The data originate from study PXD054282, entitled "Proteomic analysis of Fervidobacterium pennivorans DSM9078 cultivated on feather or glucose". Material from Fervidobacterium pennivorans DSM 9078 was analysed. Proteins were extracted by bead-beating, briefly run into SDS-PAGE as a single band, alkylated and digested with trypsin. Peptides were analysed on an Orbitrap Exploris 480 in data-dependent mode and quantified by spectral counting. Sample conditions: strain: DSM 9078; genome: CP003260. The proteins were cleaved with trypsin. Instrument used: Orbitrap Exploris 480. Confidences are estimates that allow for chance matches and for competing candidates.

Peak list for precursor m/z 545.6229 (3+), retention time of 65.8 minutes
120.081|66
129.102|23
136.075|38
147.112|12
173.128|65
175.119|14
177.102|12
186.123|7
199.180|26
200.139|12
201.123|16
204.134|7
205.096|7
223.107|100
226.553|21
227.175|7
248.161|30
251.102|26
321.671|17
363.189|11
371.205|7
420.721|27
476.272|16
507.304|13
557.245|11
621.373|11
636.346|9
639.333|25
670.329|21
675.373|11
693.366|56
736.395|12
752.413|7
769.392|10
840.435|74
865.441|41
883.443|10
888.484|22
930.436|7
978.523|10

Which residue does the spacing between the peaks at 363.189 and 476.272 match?
With a residue mass of 113.084, leucine or isoleucine (L/I) matches the gap of 113.083.

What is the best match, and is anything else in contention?
GFSHQLVNIYLDTK
Match confidence: 0.99
Close rivals: none

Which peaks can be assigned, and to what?
147.11 y1+; 248.16 y2+; 363.19 y3+; 476.27 y4+; 639.33 y5+; 752.41 y6+; 205.10 b2+; 557.25 b5+; 670.33 b6+; 769.39 b7+; 883.44 b8+; 129.10 y1-H2O+; 865.44 b8-H2O+; 978.52 b9-H2O+; 177.10 a2+; 120.08 imm. F; 136.08 imm. Y

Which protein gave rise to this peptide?
CBM20 domain-containing protein (Ferpe_1782, H9UE92), residues 501 to 514 (shared; other genes: 1).

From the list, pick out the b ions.
b2, b5, b6, b7 and b8.

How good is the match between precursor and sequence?
The error is +0.3 ppm, given a calculated m/z of 545.6227.